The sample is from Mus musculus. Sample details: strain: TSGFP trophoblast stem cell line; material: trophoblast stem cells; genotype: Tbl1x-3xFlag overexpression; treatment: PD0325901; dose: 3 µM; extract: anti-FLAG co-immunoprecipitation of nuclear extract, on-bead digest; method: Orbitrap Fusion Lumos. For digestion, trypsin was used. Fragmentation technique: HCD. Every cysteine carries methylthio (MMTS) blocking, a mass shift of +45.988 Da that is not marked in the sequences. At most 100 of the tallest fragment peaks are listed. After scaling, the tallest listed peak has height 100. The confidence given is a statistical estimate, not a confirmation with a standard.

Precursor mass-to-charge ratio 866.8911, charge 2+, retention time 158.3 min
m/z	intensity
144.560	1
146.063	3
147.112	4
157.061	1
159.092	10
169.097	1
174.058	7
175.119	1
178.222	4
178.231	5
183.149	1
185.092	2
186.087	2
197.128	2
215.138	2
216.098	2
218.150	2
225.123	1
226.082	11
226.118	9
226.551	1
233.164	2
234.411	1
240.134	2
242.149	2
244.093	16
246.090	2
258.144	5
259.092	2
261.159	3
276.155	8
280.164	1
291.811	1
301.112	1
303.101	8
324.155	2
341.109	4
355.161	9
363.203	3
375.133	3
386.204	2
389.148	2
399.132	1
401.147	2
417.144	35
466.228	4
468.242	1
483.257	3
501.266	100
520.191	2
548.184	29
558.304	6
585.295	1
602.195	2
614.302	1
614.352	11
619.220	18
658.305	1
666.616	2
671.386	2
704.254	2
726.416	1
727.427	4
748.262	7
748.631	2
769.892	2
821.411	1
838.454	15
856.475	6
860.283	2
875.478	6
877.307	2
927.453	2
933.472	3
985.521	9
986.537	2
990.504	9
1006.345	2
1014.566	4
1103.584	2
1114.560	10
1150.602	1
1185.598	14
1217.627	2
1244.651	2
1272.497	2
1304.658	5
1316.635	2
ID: (+42.01)-MENMAEEELLPQEK
Probability: 0.99
PTMs: acetylation on the N-terminus
Chemical formula: C72H117N17O28S2
Precursor mass error: -1.1 ppm
Matched intensity: 66%
Backbone bonds with an ion: 12 of 13
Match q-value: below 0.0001
Organism: Mus musculus
Measured neutral mass: 1731.768 Da
Order not fixed by the main ion series: P11-Q12
Fragment matches: a1 = 146.063, y1 = 147.112, b1 = 174.058, internal-PQ = 226.118, internal-NM = 246.090, y2-H2O = 258.144, internal-EE = 259.092, y2 = 276.155, b2 = 303.101, internal-PQE = 355.161, internal-ENM = 375.133, y3-H2O = 386.204, a3 = 389.148, b3-H2O = 399.132, b3 = 417.144, internal-LPQE = 468.242, y4-H2O = 483.257, y4 = 501.266, a4 = 520.191, b4 = 548.184, b5-NH3 = 602.195, y5 = 614.352, b5 = 619.220, y6 = 727.427, b6 = 748.262, y7 = 856.475, b7-NH3 = 860.283, b7 = 877.307, y8 = 985.521, b8 = 1006.345, y9 = 1114.560, y10 = 1185.598, y11 = 1316.635
Likely co-fragmented peptide: ENDASNIDGFLGPWAK, 2+, precursor 867.41. Ions: y2 = 218.150, b2 = 244.093, y5 = 558.304, y6 = 671.386, y8 = 875.478, y9 = 990.504, y10 = 1103.584, y11 = 1217.627, y12 = 1304.658